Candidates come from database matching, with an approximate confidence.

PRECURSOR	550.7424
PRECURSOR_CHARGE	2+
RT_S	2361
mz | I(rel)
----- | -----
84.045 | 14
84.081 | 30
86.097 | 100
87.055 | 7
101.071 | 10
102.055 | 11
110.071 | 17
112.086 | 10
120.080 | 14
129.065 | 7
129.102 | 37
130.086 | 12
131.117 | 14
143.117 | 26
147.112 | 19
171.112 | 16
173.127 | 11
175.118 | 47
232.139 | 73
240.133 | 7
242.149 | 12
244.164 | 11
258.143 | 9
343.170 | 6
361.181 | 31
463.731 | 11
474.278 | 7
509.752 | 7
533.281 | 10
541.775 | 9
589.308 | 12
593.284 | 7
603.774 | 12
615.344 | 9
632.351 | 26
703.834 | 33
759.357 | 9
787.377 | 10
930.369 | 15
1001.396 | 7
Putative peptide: VAFRDC(triox)EGR
How sure: 90%
Modified residues: trioxidation on C6
Calculated mass: 1099.4717 Da
Mass error: -1.3 ppm
Share of listed intensity explained: 38%
Bond coverage: 6 of 8
Source protein: Fascin (Fscn1, Q61553)
Residues: 221-229
Species: Mus musculus
Residues whose order the peaks leave open: V1-A2, F3-R4
Peak identities: 84.045 = Imm-E-H2O, 102.055 = Imm-E, 112.086 = Imm-R-NH3, 120.080 = Imm-F, 143.117 = a2, 171.112 = b2, 175.118 = y1, 232.139 = y2, 343.170 = y3-H2O, 361.181 = y3, 474.278 = b4, 589.308 = b5, 930.369 = y7

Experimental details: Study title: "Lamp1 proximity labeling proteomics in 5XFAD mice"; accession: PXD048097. The sample derives from Mus musculus. Experimental condition: treatment: proximity labeling with Lamp1 bait. Enzymatic digestion was performed using trypsin. Acquisition details: instrument Q Exactive, fragmentation HCD.